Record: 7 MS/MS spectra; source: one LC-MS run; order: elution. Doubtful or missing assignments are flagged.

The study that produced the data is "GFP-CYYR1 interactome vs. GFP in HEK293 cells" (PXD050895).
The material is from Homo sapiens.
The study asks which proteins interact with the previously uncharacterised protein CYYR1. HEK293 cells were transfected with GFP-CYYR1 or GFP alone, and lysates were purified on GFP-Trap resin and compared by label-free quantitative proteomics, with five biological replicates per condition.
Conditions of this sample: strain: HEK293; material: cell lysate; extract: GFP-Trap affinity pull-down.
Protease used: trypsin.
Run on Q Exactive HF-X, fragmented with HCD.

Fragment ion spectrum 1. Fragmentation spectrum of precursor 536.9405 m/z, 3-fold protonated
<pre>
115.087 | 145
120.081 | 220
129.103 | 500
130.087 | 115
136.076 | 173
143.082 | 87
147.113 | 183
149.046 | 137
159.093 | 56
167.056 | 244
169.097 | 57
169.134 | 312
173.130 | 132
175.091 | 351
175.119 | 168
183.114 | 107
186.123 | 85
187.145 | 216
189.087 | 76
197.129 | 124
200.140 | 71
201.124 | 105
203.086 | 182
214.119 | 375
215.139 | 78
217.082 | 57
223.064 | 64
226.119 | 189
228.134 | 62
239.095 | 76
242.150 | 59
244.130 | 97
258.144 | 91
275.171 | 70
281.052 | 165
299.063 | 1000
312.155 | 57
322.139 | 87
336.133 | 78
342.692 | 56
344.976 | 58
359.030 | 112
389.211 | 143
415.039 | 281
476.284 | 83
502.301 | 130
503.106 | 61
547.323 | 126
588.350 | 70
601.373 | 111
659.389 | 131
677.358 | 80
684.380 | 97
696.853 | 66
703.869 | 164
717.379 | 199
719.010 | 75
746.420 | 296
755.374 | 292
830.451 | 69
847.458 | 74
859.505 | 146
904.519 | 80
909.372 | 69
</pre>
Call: VCGDSDKGFVVINQK (confidence 99%)
PTMs: none
Intensity explained: 28%
Measured neutral mass: 1607.800 Da
Order not fixed by the main ion series: G3-K7, G8-F9
Matched peaks: 147.113 = y1; 275.171 = y2; 389.211 = y3; 502.301 = y4; 601.373 = y5; 904.519 = y8; 703.869 = y13++; 755.374 = y14++; 203.086 = b2; 909.372 = b9; 129.103 = y1-H2O; 130.087 = y1-NH3; 258.144 = y2-NH3; 175.091 = a2; 120.081 = immonium F

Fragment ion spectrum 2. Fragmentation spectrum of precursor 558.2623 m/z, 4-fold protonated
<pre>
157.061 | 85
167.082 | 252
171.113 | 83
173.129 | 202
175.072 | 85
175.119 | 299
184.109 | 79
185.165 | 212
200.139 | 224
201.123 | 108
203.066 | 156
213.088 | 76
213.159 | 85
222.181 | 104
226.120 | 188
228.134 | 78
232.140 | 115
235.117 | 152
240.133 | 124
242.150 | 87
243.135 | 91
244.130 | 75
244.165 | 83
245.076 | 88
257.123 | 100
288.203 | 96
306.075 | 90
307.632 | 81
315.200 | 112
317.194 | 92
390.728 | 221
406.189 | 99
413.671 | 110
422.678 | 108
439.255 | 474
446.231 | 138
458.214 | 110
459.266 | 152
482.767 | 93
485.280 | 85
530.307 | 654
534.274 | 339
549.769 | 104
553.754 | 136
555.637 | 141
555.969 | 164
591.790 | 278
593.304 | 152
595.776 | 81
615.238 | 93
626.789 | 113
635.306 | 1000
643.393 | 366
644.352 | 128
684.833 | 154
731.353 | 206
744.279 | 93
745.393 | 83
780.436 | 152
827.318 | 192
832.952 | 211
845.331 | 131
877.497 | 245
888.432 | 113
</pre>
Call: QMEKDETVSDCSPHIANIGR (confidence 99%)
PTMs: none
Intensity explained: 61%
Measured neutral mass: 2229.020 Da
Order not fixed by the main ion series: Q1-T7, N17-I18
Matched peaks: 175.119 = y1; 232.140 = y2; 459.266 = y4; 530.307 = y5; 643.393 = y6; 780.436 = y7; 390.728 = y7++; 877.497 = y8; 439.255 = y8++; 482.767 = y9++; 534.274 = y10++; 591.790 = y11++; 635.306 = y12++; 684.833 = y13++; 626.789 = y12-NH3++; 615.238 = b5-NH3; 307.632 = b5-H2O++; 744.279 = b6-NH3; 845.331 = b7-NH3; 422.678 = b7-H2O++; 553.754 = p-H2O++++; 171.113 = internal-IG; 173.129 = internal-TV-CO; 175.072 = internal-SD-CO; 200.139 = internal-NI-CO; 201.123 = internal-TV; 203.066 = internal-SD; 228.134 = internal-NI; 244.130 = internal-KD; 245.076 = internal-DE; 306.075 = internal-SDC

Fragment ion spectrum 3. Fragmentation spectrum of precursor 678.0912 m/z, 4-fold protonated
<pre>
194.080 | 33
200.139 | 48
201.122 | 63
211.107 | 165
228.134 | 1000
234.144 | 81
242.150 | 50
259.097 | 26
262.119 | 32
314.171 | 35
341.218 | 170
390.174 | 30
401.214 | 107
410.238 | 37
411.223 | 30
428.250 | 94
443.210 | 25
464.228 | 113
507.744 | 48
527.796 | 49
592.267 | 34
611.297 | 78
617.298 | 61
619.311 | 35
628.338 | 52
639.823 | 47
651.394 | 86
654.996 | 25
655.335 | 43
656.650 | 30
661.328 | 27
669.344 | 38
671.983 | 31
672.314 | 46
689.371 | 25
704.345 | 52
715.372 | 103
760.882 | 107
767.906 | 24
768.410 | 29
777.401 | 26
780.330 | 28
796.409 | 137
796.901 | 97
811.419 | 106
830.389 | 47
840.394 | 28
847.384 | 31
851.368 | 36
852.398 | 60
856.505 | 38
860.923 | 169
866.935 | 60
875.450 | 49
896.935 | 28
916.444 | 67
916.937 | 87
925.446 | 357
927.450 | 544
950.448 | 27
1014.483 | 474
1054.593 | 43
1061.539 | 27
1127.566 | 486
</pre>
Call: FNQAQSGNIQSTVMLDKQKELDSK (confidence 90%)
PTMs: none
Intensity explained: 7%
Measured neutral mass: 2708.336 Da
Order not fixed by the main ion series: F1-N2, A4-N8, T12-D22, S23-K24
Matched peaks: 234.144 = y2; 767.906 = y13++; 811.419 = y14++; 875.450 = y15++; 262.119 = b2; 390.174 = b3; 847.384 = b8; 866.935 = y15-NH3++; 443.210 = b4-H2O; 768.410 = y13++ iso1
Further peaks fit a co-eluting peptide: VQISPDSGGLPER (2+), giving 228.134 = b2; 341.218 = b3; 401.214 = y3; 428.250 = b4; 628.338 = y6; 715.372 = y7; 927.450 = y9; 1014.483 = y10; 1127.566 = y11

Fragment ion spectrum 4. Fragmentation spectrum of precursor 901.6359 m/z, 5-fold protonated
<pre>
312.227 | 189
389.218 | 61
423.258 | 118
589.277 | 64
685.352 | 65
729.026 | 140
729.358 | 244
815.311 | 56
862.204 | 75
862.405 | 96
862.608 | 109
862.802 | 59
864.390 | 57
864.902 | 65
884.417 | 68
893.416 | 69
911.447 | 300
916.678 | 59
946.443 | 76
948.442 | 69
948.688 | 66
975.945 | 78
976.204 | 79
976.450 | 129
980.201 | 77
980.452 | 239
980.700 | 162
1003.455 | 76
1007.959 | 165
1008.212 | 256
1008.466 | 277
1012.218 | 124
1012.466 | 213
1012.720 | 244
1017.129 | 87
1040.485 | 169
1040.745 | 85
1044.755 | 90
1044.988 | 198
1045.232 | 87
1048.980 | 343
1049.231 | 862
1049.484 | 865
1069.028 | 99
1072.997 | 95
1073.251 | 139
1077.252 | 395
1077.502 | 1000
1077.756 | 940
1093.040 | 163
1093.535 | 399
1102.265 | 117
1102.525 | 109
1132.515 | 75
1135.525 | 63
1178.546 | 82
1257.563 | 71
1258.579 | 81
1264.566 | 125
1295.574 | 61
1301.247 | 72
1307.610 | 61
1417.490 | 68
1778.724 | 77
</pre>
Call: VVIFQQEQENKIQSHSRGEYNVYSTFQSHEPEFDYLK (confidence 60%)
Measured neutral mass: 4503.143 Da
Matched peaks: 423.258 = y3; 685.352 = y5; 911.447 = y7; 1040.485 = y8; 589.277 = y9++; 1264.566 = y10; 864.390 = y14++; 312.227 = b3

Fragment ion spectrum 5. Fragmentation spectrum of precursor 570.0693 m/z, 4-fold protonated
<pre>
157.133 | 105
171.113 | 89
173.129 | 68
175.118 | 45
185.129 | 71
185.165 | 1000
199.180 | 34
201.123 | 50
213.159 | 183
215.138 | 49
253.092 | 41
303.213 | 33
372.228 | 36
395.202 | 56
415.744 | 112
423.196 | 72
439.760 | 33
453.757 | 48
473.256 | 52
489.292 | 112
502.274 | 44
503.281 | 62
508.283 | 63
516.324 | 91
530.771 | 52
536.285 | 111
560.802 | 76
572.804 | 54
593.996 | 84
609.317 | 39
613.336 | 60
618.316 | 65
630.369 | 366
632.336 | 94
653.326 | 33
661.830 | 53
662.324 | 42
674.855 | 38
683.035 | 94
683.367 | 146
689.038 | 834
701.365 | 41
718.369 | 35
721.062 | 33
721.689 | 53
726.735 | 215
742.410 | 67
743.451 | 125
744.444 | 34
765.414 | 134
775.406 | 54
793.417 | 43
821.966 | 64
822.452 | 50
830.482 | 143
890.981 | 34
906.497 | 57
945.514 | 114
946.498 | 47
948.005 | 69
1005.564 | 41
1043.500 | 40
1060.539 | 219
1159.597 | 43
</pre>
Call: none found
Measured neutral mass: 2276.248 Da

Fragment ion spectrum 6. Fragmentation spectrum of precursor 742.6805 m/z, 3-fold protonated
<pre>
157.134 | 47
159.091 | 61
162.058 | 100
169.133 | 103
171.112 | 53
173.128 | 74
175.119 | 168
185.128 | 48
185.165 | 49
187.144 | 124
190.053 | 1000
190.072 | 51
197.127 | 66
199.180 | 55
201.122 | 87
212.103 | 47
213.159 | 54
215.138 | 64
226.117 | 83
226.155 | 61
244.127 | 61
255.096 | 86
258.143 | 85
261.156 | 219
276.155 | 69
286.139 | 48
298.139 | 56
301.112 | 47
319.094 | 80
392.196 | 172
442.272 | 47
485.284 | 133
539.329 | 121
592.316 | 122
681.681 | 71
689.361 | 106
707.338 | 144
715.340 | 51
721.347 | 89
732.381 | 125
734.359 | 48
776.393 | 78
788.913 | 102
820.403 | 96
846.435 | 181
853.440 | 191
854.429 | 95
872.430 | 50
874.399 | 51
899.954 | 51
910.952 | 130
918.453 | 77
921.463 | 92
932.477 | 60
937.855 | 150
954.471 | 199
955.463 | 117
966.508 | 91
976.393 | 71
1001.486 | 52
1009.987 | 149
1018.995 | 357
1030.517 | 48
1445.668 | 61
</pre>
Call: (+42.01)-M(+15.99)ESEDLSGRELTIDSIMNK (confidence 99%)
PTMs: acetylation on the N-terminus and oxidation on M1
Intensity explained: 56%
Measured neutral mass: 2225.020 Da
Order not fixed by the main ion series: S7-L11, T12-I13, S15-I16, N18-K19
Matched peaks: 261.156 = y2; 392.196 = y3; 592.316 = y5; 707.338 = y6; 921.463 = y8; 732.381 = y13++; 788.913 = y14++; 846.435 = y15++; 910.952 = y16++; 954.471 = y17++; 1018.995 = y18++; 190.053 = b1; 319.094 = b2; 244.127 = y2-NH3; 1009.987 = y18-H2O++; 255.096 = b2-CH4SO; 162.058 = a1; 721.347 = p-CH4SO+++; 173.128 = internal-LS-CO; 187.144 = internal-LT-CO; 197.127 = internal-LT-H2O; 201.122 = internal-LS; 215.138 = internal-LT; 258.143 = internal-LSG

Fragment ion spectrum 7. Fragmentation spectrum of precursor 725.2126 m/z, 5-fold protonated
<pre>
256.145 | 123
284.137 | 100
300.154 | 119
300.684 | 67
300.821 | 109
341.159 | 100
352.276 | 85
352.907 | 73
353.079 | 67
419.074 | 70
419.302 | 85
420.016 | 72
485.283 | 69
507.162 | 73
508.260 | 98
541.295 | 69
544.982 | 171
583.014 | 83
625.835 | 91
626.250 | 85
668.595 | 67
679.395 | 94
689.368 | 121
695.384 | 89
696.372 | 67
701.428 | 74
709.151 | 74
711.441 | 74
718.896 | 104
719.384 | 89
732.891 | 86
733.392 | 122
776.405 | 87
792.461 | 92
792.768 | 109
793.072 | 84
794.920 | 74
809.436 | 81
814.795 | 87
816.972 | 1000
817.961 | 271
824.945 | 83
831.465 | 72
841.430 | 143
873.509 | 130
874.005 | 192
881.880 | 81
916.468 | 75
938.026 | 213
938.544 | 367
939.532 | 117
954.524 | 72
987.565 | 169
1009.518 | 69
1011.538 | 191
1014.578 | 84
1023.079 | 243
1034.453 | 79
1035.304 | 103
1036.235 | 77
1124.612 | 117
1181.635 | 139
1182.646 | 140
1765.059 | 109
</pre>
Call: FGLAHLMALGLGPWLAVEIPDLIQKGVIQHKEK (confidence 90%)
PTMs: none
Intensity explained: 53%
Measured neutral mass: 3621.027 Da
Order not fixed by the main ion series: F1-A8, P13-W14, P20-K25, G26-Q29, H30-K33
Matched peaks: 541.295 = y4; 938.544 = y8; 816.972 = y14++; 544.982 = y14+++; 873.509 = y15++; 938.026 = y16++; 987.565 = y17++; 1023.079 = y18++; 841.430 = b8; 954.524 = b9; 1011.538 = b10; 1124.612 = b11; 1181.635 = b12; 732.891 = b14++; 824.945 = b16++; 1014.578 = y18-NH3++; 508.260 = b5-H2O; 284.137 = internal-PW; 300.154 = internal-AVE; 341.159 = internal-GPW; 733.392 = b14++ iso1; 874.005 = y15++ iso1; 1182.646 = b12 iso1